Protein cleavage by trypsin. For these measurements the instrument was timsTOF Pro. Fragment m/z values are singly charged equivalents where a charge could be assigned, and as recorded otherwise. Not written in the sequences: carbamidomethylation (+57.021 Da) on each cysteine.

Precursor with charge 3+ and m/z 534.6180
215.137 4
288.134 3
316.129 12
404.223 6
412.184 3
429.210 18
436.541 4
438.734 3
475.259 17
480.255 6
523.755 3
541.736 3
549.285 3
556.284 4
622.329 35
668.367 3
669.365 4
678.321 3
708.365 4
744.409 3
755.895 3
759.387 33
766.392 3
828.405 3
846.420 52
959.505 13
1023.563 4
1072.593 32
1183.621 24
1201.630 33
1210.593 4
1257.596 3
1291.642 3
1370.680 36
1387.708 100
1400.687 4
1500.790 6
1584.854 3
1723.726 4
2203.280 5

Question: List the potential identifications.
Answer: TLWELLSHFAQTR [confident, 99%]

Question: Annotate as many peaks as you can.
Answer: y3 at 404.223, y4 at 475.259, y5 at 622.329, y6 at 759.387, y7 at 846.420, y8 at 959.505, y8^2 at 480.255, y9 at 1072.593, y10 at 1201.630, y11 at 1387.708, y12 at 1500.790, b2 at 215.137, y7-18 at 828.405, y10-18 at 1183.621, y11-17 at 1370.680, internal WE-28 at 288.134, internal WE at 316.129, internal LWE at 429.210